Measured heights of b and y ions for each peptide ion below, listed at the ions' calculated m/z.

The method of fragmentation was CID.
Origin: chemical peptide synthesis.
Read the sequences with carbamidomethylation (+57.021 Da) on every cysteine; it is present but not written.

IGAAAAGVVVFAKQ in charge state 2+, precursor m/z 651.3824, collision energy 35
	242.150 4 = b3
	275.171 26 = y2
	313.187 8 = b4
	346.208 19 = y3
	384.224 10 = b5
	424.255 1 = y8 2+
	455.261 18 = b6
	459.774 2 = y9 2+
	493.277 58 = y4
	495.293 2 = y10 2+
	512.283 11 = b7
	530.811 3 = y11 2+
	566.330 14 = y12 2+
	578.348 60 = b13 2+
	592.345 57 = y5
	594.840 7 = y13 2+
	611.351 42 = b8
	691.414 33 = y6
	710.420 47 = b9
	790.482 13 = y7
	809.488 60 = b10
	847.504 48 = y8
	918.541 36 = y9
	956.556 30 = b11
	989.578 20 = y10
	1027.594 70 = b12
	1060.615 5 = y11
	1131.652 2 = y12
	1155.688 100 = b13

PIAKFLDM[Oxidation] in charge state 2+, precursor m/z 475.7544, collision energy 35
	166.053 9 = y1
	211.144 21 = b2
	279.176 1 = b5 2+
	281.080 10 = y2
	282.181 8 = b3
	370.686 1 = y6 2+
	393.231 5 = b7 2+
	394.164 22 = y3
	410.276 7 = b4
	427.228 3 = y7 2+
	541.233 6 = y4
	557.345 3 = b5
	669.328 9 = y5
	670.429 14 = b6
	740.365 100 = y6
	785.456 16 = b7
	853.449 12 = y7

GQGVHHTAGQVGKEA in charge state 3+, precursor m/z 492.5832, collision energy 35
	186.087 22 = b2
	219.098 4 = y2
	243.109 4 = b3
	252.145 1 = y5 2+
	342.177 8 = b4
	344.685 4 = y7 2+
	347.193 3 = y3
	359.175 11 = b7 2+
	394.694 36 = b8 2+
	404.214 30 = y4
	423.204 11 = b9 2+
	430.727 19 = y9 2+
	479.236 5 = b5
	499.257 4 = y10 2+
	503.282 16 = y5
	536.768 41 = b11 2+
	565.279 15 = b12 2+
	567.786 42 = y11 2+
	616.295 8 = b6
	617.320 15 = y12 2+
	629.326 35 = b13 2+
	631.341 4 = y6
	645.831 100 = y13 2+
	688.362 30 = y7
	693.847 9 = b14 2+
	717.343 1 = b7
	759.400 8 = y8
	788.380 5 = b8
	845.401 3 = b9
	860.447 3 = y9
	973.460 3 = b10
	997.506 3 = y10